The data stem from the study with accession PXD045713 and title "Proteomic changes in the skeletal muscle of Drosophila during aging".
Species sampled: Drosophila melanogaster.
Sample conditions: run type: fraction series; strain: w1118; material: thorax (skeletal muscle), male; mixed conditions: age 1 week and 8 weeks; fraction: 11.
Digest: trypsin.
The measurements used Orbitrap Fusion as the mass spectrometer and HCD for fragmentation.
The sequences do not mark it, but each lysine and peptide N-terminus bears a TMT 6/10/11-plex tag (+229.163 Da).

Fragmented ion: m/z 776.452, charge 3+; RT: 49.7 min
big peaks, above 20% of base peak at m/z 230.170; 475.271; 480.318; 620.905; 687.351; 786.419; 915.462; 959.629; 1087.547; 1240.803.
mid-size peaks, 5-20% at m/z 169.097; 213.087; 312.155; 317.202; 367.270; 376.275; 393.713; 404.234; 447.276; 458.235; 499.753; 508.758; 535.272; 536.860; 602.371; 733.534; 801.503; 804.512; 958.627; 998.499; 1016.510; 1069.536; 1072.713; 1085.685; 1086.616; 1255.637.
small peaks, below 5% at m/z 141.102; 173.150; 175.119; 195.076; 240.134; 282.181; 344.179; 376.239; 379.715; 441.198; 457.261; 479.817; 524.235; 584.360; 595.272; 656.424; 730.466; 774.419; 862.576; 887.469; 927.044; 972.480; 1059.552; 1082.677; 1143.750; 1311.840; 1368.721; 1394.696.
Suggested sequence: SSAPDVETAPAIPEKK
Confidence in the match: 99%
Calculated mass: 2326.3353 Da; Matched intensity: 83%; Cleavages seen: 14 of 15; Source protein: Protein bangles and beads (bnb, P29746); Observed mass: 2326.334 Da
Interpreted peaks: 376.275 -> y1 +K, 733.534 -> y2 +K, 367.270 -> y2^2, 862.576 -> y3 +E, 959.629 -> y4 +P, 480.318 -> y4^2, 1072.713 -> y5 +I, 536.860 -> y5^2, 1143.750 -> y6 +A, 1240.803 -> y7 +P, 620.905 -> y7^2, 1311.840 -> y8 +A, 656.424 -> y8^2, 927.044 -> y13^2, 317.202 -> b1 +S, 404.234 -> b2 +S, 475.271 -> b3 +A, 687.351 -> b5 +PD, 786.419 -> b6 +V, 915.462 -> b7 +E, 1016.510 -> b8 +T, 1087.547 -> b9 +A, 1255.637 -> b11 +PA, 1368.721 -> b12 +I, 457.261 -> b3-H2O, 998.499 -> b8-H2O, 1069.536 -> b9-H2O, 376.239 -> a2, 447.276 -> a3, 887.469 -> a7, 1059.552 -> a9, 141.102 -> AP-CO internal, 169.097 -> AP internal, 213.087 -> PD internal, 240.134 -> APA internal, 282.181 -> PAI internal, 312.155 -> PDV internal, 441.198 -> PDVE internal, 584.360 -> PEK internal, 230.170 -> intact tag